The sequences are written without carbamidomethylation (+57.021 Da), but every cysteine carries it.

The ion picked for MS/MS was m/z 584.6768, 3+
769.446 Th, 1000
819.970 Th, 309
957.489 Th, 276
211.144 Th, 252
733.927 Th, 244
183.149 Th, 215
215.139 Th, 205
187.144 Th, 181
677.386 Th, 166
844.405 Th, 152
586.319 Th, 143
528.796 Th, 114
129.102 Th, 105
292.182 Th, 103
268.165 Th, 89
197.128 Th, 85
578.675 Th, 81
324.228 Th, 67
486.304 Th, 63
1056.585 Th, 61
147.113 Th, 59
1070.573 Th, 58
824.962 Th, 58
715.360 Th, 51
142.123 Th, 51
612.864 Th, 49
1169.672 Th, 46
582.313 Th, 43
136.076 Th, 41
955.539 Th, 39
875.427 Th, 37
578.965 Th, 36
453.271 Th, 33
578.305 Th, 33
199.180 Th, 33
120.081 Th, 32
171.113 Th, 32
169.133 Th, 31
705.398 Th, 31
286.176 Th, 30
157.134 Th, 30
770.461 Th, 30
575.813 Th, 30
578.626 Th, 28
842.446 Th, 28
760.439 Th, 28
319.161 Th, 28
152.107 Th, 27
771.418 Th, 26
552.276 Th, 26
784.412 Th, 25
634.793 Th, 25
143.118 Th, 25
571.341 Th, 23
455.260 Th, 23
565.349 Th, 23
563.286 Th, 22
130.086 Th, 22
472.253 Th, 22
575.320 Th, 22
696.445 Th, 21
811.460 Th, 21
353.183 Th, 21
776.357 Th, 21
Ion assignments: 147.113 (y1), 486.304 (y5), 292.182 (y6++), 696.445 (y7), 612.864 (y11++), 677.386 (y12++), 733.927 (y13++), 769.446 (y14++), 819.970 (y15++), 215.139 (b2), 286.176 (b3), 1056.585 (b9), 528.796 (b9++), 1169.672 (b10), 129.102 (y1-H2O), 130.086 (y1-NH3), 760.439 (y14-H2O++), 811.460 (y15-NH3++), 197.128 (b2-H2O), 268.165 (b3-H2O), 187.144 (a2), 578.675 (precursor-H2O+++), 183.149 (internal-LP-CO), 211.144 (internal-LP), 120.081 (imm(F))
Candidates, best first:
1. LTALERPFQLPPGKGK, probability 99%
Error: -0.5 ppm; Explained intensity: 67%; Stretches of unproven order: R6-Q9, P12-G15

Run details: Experimental condition: run type: standard. Precursors were fragmented using HCD. The peptides are synthetic standards.